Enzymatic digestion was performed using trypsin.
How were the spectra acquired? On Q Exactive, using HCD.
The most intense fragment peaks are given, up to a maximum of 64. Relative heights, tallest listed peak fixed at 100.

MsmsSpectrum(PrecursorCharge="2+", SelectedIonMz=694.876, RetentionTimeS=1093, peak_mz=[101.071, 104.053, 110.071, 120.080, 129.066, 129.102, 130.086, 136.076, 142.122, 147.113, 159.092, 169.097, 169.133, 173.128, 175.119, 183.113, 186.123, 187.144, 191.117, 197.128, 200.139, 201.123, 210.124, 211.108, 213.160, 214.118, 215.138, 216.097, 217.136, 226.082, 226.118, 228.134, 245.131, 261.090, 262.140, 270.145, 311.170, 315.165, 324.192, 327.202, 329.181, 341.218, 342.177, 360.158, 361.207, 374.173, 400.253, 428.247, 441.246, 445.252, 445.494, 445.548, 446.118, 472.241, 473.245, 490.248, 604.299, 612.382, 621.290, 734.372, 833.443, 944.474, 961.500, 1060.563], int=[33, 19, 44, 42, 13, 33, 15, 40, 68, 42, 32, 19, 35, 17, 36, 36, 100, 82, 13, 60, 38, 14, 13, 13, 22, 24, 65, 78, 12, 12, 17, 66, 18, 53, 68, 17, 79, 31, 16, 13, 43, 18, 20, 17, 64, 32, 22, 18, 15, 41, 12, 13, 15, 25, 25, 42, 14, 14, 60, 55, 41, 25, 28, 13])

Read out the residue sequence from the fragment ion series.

Precursor record: m/z 694.876 | charge 2+ | neutral mass 1387.737 Da.

y series, C-terminal residue first, counted from water plus a proton (19.018):
y1 147.113: +128.095 = K
y2 262.140: +115.027 = D
y3 361.207: +99.067 = V
y4 490.248: +129.041 = E
y5 621.290: +131.042 = M
y6 734.372: +113.082 = L/I
y7 833.443: +99.071 = V
y8 961.500: +128.057 = Q
y9 1060.563: +99.063 = V
Mass difference, last y ion to MH+: 328.18 = a gap (residues unknown)

From a start of one proton (1.007), the b ions read from the N-terminal end:
b2 215.138: +214.131 = possibly L/I + T
b3 329.181: +114.043 = N
b4 428.247: +99.066 = V

Combined: <214.131>NVQVLMEVDK. These steps give only the mass of each gap. L is written for L/I.

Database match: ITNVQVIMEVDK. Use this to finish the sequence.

Gap 214.131 -> IT (214.132)
Peptide mass: 1387.738 Da (calculated).

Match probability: 99%
What each peak is: 101.07 imm(Q), 104.05 imm(M), 129.10 y1-H2O, 130.09 y1-NH3, 147.11 y1, 187.14 a2, 197.13 b2-H2O, 215.14 b2, 262.14 y2, 311.17 b3-H2O, 315.17 int TNV, 327.20 int VQV, 329.18 b3, 341.22 int QVI, 342.18 int NVQ, 360.16 int MEV, 361.21 y3, 374.17 int IME, 400.25 a4, 428.25 b4, 441.25 int NVQV, 472.24 y4-H2O, 473.25 int VIME, 490.25 y4, 621.29 y5, 734.37 y6, 833.44 y7, 944.47 y8-NH3, 961.50 y8, 1060.56 y9